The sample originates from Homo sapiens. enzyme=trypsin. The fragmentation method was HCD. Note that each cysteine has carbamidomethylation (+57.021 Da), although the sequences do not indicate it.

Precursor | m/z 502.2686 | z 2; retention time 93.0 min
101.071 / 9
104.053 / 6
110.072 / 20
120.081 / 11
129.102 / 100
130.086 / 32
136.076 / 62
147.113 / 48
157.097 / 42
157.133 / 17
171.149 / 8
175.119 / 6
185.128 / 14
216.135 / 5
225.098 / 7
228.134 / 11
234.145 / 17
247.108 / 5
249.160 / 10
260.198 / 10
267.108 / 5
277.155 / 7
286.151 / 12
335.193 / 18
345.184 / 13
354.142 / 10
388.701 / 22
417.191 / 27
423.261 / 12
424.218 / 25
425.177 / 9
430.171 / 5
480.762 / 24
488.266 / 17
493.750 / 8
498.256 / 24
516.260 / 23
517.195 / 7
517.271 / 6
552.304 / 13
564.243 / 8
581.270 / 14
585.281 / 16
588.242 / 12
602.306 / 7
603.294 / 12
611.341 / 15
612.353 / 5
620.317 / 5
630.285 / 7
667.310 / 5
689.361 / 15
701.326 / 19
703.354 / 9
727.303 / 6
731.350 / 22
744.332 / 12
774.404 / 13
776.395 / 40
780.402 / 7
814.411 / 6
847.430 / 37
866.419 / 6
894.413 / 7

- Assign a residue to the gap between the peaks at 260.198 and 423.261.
  The spacing of 163.063 matches tyrosine (Y), whose residue mass is 163.063.

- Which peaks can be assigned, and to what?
  110.072 imm. H
129.102 a1
130.086 y1-NH3
136.076 imm. Y
147.113 y1
157.097 b1
225.098 SH internal
228.134 b2
249.160 YL-CO internal
260.198 y2
267.108 HE internal
277.155 YL internal
345.184 y5++
354.142 SHE internal
388.701 y6++
423.261 y3
424.218 y7++
425.177 ASHE internal
430.171 HEY internal
493.750 p-NH3++
552.304 y4
581.270 b5
689.361 y5
744.332 b6
776.395 y6
847.430 y7

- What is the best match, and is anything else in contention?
  - [Carbamyl]-LASHEYLK	good

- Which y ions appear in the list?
  y1, y2, y3, y4, y5, y6 and y7.

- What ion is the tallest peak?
  The signal at m/z 129.102 is annotated a1: the first residue (L), charge 1+, minus CO.